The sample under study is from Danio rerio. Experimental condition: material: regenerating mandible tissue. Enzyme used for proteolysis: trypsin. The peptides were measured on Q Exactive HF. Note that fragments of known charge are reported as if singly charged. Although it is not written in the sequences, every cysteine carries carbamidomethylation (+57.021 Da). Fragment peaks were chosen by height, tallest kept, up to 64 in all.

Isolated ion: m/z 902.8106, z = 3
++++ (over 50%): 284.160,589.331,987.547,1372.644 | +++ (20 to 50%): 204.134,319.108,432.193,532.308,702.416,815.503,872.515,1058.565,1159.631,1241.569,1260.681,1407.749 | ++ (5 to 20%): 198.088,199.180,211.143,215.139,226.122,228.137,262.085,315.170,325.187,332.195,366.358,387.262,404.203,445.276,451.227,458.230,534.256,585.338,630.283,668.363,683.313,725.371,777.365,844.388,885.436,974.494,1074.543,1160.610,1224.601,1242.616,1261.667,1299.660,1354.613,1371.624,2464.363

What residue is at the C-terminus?
It is lysine (K).

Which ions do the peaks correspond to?
204.13  y2
332.20  y3
445.28  y4
532.31  y5
589.33  y6
702.42  y7
815.50  y8
872.52  y9
987.55  y10
1159.63  y12
1260.68  y13
1407.75  y14
315.17  y3-NH3
284.16  b3-H2O
211.14  int PI
215.14  int TL
325.19  int PIN
585.34  int PINLF

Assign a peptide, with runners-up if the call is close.
STLITDGSSPINLFTTAN(deam)GLLGSLQGK, firm, 99%

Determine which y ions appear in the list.
y2, y3, y4, y5, y6, y7, y8, y9, y10, y12, y13 and y14.

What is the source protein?
Major vault protein (mvp, Q6P3L0), residues 833 to 859.

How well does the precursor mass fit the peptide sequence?
From the calculated m/z, 902.8114, an error of -0.9 ppm follows.

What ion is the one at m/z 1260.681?
m/z 1260.681 is identified as y13, representing the last 13 residues (TTANGLLGSLQGK), charge 1+.